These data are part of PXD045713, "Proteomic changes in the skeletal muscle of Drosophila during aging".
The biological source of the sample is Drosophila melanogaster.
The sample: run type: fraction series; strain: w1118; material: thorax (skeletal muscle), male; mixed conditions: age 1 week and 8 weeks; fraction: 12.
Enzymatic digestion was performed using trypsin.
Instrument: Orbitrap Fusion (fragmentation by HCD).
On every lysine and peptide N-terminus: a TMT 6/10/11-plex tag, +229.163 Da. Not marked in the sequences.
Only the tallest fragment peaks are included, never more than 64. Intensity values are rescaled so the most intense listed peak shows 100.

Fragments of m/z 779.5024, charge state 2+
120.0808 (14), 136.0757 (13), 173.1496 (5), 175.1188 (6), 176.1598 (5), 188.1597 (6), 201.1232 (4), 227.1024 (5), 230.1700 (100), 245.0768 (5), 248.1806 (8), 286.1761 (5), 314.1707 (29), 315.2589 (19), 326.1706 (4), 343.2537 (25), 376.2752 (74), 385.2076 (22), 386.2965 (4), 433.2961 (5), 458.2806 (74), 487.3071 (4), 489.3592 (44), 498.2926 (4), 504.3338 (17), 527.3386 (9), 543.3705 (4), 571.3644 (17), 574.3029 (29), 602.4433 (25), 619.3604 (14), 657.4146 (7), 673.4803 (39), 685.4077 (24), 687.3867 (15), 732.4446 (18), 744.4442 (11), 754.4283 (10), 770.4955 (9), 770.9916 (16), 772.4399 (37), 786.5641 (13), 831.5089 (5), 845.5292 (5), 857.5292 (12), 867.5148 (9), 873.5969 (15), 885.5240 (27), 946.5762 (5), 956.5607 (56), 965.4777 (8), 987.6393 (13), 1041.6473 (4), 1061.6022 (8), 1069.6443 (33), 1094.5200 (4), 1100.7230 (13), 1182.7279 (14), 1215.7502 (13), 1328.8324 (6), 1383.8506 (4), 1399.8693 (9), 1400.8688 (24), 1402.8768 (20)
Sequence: LDLNSIAILK (secure, 99%)
PTMs: only the fixed ones | Molecular formula: C66[13C]8H130N14[15N]2O19 | Calculated mass: 1556.9907 Da | Error: -0.3 ppm | Matched intensity: 69% | Cleavages seen: 9 of 9 | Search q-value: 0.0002
Explained peaks: y1 at 376.2752, y2 at 489.3592, y3 at 602.4433, y4 at 673.4803, y5 at 786.5641, y6 at 873.5969, y7 at 987.6393, y8 at 1100.7230, y9 at 1215.7502, b1 at 343.2537, b2 at 458.2806, b3 at 571.3644, b4 at 685.4077, b5 at 772.4399, b6 at 885.5240, b7 at 956.5607, b8 at 1069.6443, b9 at 1182.7279, b5-H2O at 754.4283, b6-H2O at 867.5148, a1 at 315.2589, a3 at 543.3705, a4 at 657.4146, a5 at 744.4442, a6 at 857.5292, a8 at 1041.6473, prec-H2O++ at 770.4955, prec-NH3++ at 770.9916, int. SI at 201.1232, intact tag at 230.1700